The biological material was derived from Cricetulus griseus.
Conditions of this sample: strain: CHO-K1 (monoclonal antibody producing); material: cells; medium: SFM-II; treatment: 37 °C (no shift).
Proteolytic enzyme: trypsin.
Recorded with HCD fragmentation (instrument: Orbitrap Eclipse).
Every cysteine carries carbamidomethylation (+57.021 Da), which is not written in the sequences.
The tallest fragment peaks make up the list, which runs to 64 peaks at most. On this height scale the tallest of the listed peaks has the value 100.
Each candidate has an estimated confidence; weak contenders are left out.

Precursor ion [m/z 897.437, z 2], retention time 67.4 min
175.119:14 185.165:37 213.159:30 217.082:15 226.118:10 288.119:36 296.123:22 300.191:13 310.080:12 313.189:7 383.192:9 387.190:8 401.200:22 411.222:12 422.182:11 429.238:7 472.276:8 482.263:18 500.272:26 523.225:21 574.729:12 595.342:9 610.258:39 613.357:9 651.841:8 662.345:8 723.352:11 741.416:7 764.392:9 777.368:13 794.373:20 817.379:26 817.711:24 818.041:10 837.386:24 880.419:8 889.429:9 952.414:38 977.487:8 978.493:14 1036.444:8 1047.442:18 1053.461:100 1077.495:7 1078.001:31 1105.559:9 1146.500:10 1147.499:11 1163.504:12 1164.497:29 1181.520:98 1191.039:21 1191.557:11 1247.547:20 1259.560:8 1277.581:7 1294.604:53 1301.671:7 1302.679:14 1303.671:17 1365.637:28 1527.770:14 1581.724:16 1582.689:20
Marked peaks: y1 175.119 | y3 422.182 | y4 523.225 | y5 610.258 | y6 723.352 | y7 837.386 | y8 952.414 | y9 1053.461 | y10 1181.520 | y11 1294.604 | y12 1365.637 | y14 1581.724 | b2 213.159 | b3 300.191 | b4 429.238 | b5 500.272 | b6 613.357 | b7 741.416 | y9-NH3 1036.444 | y10-H2O 1163.504 | y10-NH3 1164.497 | y11-NH3 1277.581 | b4-H2O 411.222 | b5-H2O 482.263 | b6-H2O 595.342 | a2 185.165 | a5 472.276 | internal-SE 217.082 | internal-SEA 288.119 | internal-ALQ 313.189 | internal-LSEA 401.200
Ranking:
1. VLSEALQTDNLSTSCR (99%)
PTMs: only the fixed ones; Calculated mass: 1792.8625 Da; Intensity explained: 63%; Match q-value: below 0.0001; Precursor neutral mass: 1792.859 Da; Order not fixed by the main ion series: V1-L2, S14-C15